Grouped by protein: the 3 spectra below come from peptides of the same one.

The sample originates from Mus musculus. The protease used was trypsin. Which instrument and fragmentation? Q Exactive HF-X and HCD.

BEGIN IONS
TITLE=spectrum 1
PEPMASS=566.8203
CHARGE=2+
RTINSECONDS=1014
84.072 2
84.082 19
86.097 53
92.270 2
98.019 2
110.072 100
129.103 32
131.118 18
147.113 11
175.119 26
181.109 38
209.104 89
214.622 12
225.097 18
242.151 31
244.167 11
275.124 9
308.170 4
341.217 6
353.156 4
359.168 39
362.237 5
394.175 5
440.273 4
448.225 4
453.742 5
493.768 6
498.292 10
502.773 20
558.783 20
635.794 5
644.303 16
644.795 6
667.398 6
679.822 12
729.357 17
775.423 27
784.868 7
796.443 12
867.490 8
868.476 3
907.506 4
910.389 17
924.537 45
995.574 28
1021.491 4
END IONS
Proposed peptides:
* HAGSLINHRK	confident
Fragment matches:
imm. H: 110.07
b2: 209.10
imm. L/I: 86.10
y8: 924.54
a2: 181.11
y1-H2O: 129.10
y9: 995.57
imm. K-NH3: 84.08
y1: 147.11
y9^2+: 498.29
b9^2+: 493.77
y5: 667.40
internal LIN: 341.22
b5-H2O: 448.23
b4: 353.16
y8-NH3: 907.51
y3: 440.27

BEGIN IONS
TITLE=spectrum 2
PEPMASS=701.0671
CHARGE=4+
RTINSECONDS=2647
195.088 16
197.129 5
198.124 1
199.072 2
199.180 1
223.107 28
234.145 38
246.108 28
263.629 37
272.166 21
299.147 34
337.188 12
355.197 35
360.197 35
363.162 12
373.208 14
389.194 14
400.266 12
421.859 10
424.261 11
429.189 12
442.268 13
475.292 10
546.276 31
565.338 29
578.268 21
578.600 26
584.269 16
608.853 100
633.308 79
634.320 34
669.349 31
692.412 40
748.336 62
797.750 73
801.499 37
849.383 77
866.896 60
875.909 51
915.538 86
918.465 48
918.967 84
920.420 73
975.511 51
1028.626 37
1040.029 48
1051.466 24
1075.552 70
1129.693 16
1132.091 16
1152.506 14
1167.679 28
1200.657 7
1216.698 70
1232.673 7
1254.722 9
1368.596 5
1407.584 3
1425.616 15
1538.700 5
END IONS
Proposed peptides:
* HGPPHAMETAPHLGSETMATDSWGQR	confident
Fragment matches:
y5: 633.31
y7: 849.38
y8: 920.42
y6: 748.34
b17-H2O^2+: 866.90
b17^2+: 875.91
b5^2+: 263.63
y3: 360.20
b6^2+: 299.15
y4: 546.28
y9: 1051.47
b17^3+: 584.27
b2: 195.09
y13: 1425.62
b4: 389.19
y10: 1152.51
b8^2+: 429.19
b12^3+: 421.86
y14: 1538.70
y12: 1368.60
y13-H2O: 1407.58
Probable second peptide in the scan: AISTLNGLRLQSK [z=2] - y2 234.15, b4 373.21, y8 915.54, y9 1028.63, b11 1167.68, y11 1216.70, b12 1254.72

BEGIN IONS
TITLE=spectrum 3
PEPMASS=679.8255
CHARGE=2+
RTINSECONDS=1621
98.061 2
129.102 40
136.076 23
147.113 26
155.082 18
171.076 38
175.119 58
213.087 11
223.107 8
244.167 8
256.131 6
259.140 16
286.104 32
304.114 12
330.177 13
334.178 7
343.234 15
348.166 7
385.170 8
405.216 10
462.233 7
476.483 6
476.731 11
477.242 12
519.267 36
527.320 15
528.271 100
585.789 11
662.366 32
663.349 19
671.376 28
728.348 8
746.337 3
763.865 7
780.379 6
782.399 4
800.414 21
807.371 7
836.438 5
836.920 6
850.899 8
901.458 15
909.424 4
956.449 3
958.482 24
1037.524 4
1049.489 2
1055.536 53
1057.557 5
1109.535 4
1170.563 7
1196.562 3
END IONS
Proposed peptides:
* STDPGTEGSPSPVK	confident
Fragment matches:
y11^2+: 528.27
y11: 1055.54
y1-H2O: 129.10
b2-H2O: 171.08
y11-H2O^2+: 519.27
b3-H2O: 286.10
y7: 671.38
y1: 147.11
y10: 958.48
y8: 800.41
internal PG: 155.08
y3: 343.23
y9: 901.46
y5: 527.32
b3: 304.11
y12^2+: 585.79
internal DP: 213.09
internal PGTE: 385.17
y12: 1170.56
internal PGT: 256.13
y11-H2O: 1037.52
y8-H2O: 782.40

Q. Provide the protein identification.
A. Zinc finger protein 646 (Zfp646, Q6NV66).